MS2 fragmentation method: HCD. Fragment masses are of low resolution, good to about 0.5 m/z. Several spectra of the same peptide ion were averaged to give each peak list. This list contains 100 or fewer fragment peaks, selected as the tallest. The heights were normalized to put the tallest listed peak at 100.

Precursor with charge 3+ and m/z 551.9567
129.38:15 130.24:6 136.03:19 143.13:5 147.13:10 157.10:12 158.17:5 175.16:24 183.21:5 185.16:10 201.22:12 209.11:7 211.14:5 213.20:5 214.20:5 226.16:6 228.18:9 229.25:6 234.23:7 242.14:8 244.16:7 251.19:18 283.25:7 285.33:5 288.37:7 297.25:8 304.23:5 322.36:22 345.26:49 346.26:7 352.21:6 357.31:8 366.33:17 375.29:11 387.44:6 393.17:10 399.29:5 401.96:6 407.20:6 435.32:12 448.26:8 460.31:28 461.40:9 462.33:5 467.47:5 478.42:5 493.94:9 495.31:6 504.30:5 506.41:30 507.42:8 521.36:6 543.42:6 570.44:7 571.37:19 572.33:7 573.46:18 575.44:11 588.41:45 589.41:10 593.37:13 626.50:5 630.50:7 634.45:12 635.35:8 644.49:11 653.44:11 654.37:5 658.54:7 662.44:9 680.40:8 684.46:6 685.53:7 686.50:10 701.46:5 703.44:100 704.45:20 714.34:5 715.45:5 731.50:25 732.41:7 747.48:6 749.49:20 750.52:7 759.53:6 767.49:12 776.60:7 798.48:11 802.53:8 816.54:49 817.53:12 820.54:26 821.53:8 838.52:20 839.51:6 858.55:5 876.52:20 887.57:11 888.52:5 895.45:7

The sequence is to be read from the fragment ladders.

With m/z 551.9567 and charge 3+, the precursor has a neutral mass of 1652.848 Da.

y ladder from the C-terminus, baseline water + proton = 19.018:
y1 175.16: +156.14 = R
y2 288.37: +113.21 = L/I
y3 345.26: +56.89 = G
y4 460.31: +115.05 = D
y5 588.41: +128.10 = K/Q
y6 703.44: +115.03 = D
y7 816.54: +113.10 = L/I
y8 887.57: +71.03 = A
From the last y ion to the intact peptide (MH+): 766.29 = a stretch that the mass alone does not identify

b-ion ladder, read starting at the N-terminus, from a single proton (1.007):
b2 251.19: +250.18 = tentatively C + F, or C + M(+15.99), or H + L/I, or S + Y, order unknown
b3 322.36: +71.17 = A
b4 435.32: +112.96 = L/I
b5 506.41: +71.09 = A
b6 593.37: +86.96 = S
b7 680.40: +87.03 = S
b8 767.49: +87.09 = S
b9 838.52: +71.03 = A

So far the sequence reads {250.18}ALASSSALD(K/Q)DGLR, with masses in place of the unread parts. L stands for leucine or isoleucine, which have the same mass.

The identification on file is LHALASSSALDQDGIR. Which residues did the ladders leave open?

The gap of 250.18 is LH, calculated 250.143.
Whole peptide: calculated 1652.848 Da, measured 1652.848.

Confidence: confident
Matched peaks:
y(6)+: 703.44
y(3)+: 345.26
y(7)+: 816.54
y(5)+: 588.41
b(5)+: 506.41
y(4)+: 460.31
b(9)-H2O+: 820.54
b(15)-H2O++: 731.50
y(1)+: 175.16
b(3)+: 322.36
b(8)-H2O+: 749.49
y(6)+ isotope: 704.45
b(9)+: 838.52
y(5)-NH3+: 571.37
b(2)+: 251.19
b(6)+: 593.37
b(8)+: 767.49
b(4)+: 435.32
y(7)+ isotope: 817.53
y(8)+: 887.57
b(8)-H2O++: 375.29
y(7)-H2O+: 798.48
y(5)+ isotope: 589.41
b(7)-H2O+: 662.44
y(4)+ isotope: 461.40
b(9)-H2O+ isotope: 821.53
b(7)+: 680.40
b(5)+ isotope: 507.42
b(8)-H2O+ isotope: 750.52
y(2)+: 288.37
y(5)-NH3+ isotope: 572.33
b(9)+ isotope: 839.51
y(8)+ isotope: 888.52
b(3)-H2O+: 304.23